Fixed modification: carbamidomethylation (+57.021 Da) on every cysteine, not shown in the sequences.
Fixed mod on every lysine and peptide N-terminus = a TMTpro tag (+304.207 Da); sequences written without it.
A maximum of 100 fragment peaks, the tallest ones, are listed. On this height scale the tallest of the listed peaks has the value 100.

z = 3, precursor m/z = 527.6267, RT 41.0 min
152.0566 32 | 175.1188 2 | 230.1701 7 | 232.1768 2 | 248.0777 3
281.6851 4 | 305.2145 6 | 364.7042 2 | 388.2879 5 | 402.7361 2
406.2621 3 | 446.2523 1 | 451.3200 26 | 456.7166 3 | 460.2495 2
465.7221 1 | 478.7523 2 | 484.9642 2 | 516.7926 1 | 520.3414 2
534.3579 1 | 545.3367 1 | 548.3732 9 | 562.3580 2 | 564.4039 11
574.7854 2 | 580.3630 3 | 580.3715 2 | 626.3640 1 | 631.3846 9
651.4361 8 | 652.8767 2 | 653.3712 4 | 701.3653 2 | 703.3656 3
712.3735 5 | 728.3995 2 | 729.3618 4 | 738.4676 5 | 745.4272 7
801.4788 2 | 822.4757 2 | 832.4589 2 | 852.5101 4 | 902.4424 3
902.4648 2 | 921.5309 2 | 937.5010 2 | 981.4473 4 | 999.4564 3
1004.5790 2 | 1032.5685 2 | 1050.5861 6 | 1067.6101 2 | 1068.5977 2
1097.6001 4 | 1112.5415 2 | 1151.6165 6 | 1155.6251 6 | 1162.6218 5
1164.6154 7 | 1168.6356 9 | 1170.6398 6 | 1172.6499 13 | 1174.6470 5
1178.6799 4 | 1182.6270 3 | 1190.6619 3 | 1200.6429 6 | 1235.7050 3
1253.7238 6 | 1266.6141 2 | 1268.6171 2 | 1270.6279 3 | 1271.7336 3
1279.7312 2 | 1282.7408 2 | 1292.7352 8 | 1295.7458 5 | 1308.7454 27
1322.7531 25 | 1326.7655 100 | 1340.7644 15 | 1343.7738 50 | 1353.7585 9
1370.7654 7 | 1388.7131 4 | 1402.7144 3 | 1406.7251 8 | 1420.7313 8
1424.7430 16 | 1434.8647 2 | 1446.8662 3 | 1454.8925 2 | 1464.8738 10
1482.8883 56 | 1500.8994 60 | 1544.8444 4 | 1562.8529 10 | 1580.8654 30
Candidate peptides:
- TRS(+79.97)NSSLK	90%
Elemental formula: C51[13C]14H116N15[15N]4O23P
Precursor error: +0.2 ppm
Backbone bonds with an ion: 7 of 7
Taxon: Mus musculus
Neutral mass: 1579.858 Da
Order not shown by the fragments: none
Peaks accounted for:
parent: 1580.8654
y1: 451.3200
y2: 564.4039
b3-H3PO4: 631.3846
y3: 651.4361
b4-H3PO4: 745.4272
tag ion: 305.2145
y4: 738.4676
b3: 729.3618
y5: 852.5101
b2²⁺: 281.6851
b5-H2O²⁺: 456.7166
b6-H2O: 999.4564
b1: 406.2621
b5-H3PO4: 832.4589
b7-H2O: 1112.5415
y6-H3PO4: 921.5309
b7-H3PO4: 1032.5685
b6-H3PO4²⁺: 460.2495
b2: 562.3580
a3: 701.3653
b5²⁺: 465.7221
b7-H3PO4²⁺: 516.7926
b2-NH3: 545.3367

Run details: The sample comes from Mus musculus. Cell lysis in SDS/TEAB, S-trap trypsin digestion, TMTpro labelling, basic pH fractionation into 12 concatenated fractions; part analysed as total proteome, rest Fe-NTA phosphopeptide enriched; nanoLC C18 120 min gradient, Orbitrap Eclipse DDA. Conditions of this sample: material: chondrocytes; extract: phosphopeptide enriched (Fe-NTA); fraction: 02. The protein sample was treated with trypsin for digestion.